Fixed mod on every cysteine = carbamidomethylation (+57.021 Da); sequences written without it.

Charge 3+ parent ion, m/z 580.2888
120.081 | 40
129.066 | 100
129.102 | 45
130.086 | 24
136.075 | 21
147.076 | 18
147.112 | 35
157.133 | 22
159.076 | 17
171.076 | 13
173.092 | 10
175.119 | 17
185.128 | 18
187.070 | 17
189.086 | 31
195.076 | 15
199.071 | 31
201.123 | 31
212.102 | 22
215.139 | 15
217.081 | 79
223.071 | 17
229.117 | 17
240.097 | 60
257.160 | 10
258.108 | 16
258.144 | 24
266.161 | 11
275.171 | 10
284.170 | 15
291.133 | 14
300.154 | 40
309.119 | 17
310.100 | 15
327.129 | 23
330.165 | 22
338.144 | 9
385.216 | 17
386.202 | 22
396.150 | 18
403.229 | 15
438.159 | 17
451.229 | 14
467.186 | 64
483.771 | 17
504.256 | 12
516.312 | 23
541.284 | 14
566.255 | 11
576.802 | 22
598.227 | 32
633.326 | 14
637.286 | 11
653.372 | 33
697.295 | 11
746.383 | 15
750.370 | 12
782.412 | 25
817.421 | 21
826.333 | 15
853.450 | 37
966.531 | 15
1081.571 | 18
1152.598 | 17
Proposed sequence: EQSELADLAEHIQQK
Confidence in the match: 99%
Monoisotopic mass: 1737.8533 Da
Mass error: -5.0 ppm
Source protein: Conserved oligomeric Golgi complex subunit 3 (Cog3, Q8CI04)
Location: 174-188
Protein's organism: Mus musculus
Order not shown by the fragments: E1-Q2, S3-L5
Explained peaks:
m/z 129.10: y1-H2O
m/z 130.09: y1-NH3
m/z 147.11: y1
m/z 240.10: b2-H2O
m/z 257.16: y2-H2O
m/z 258.11: b2
m/z 258.14: y2-NH3
m/z 275.17: y2
m/z 300.15: int(LAD)
m/z 327.13: b3-H2O
m/z 330.17: int(SEL)
m/z 338.14: int(AEH)
m/z 385.22: y3-H2O
m/z 386.20: y3-NH3
m/z 403.23: y3
m/z 451.23: int(LAEH)
m/z 483.77: y8^2
m/z 516.31: y4
m/z 541.28: y9^2
m/z 576.80: y10^2
m/z 653.37: y5
m/z 782.41: y6
m/z 853.45: y7
m/z 966.53: y8
m/z 1081.57: y9
m/z 1152.60: y10

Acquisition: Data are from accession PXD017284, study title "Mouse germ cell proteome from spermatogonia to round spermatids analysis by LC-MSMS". The specimen is from Mus musculus. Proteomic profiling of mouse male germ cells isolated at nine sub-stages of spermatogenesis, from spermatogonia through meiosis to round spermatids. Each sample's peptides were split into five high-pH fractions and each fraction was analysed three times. Experimental condition: material: male germ cells; fraction: fraction 1. Protease: trypsin. Spectra were acquired by HCD fragmentation; the instrument was Q Exactive HF.